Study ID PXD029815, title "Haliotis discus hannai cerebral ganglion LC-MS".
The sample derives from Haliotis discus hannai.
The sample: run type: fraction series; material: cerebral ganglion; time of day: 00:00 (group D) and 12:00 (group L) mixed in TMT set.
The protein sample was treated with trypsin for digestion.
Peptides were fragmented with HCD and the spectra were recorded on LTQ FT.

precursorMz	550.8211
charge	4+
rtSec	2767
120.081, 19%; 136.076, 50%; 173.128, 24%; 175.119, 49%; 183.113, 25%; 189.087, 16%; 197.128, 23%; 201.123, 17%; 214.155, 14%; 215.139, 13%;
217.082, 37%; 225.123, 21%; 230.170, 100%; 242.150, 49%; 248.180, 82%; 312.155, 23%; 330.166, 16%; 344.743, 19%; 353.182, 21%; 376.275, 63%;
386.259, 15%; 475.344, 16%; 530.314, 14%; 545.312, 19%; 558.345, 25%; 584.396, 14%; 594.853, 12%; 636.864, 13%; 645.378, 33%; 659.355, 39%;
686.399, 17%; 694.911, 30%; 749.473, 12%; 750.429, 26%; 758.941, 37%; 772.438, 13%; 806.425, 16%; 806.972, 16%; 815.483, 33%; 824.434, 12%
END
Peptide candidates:
* LSELQIQVTALSNDK[TMT6plex]RR 99%
Modified residues: a TMT 6/10/11-plex tag on K15 | Chemical formula: C91[13C]4H167N28[15N]O30 | Calculated mass: 2199.2538 Da | Explained intensity: 45% | Bonds covered: 9 of 16 | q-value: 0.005 | Protein match: Paramyosin (A0A286QYA2) | Position in protein: 636-652 | Precursor neutral mass: 2199.255 Da | Residues the ladder does not order: L1-S2, L4-Q5, A10-D14, K15-R16
Ions assigned: y1+ (175.119), y3++ (344.743), y8++ (594.853), y9++ (645.378), y10++ (694.911), y11++ (758.941), y12++ (815.483), b2+ (201.123), b3+ (330.166), y9-NH3++ (636.864), y10-NH3++ (686.399), y11-NH3++ (750.429), y12-NH3++ (806.972), b2-H2O+ (183.113), b3-H2O+ (312.155), a2+ (173.128), intact tag (230.170)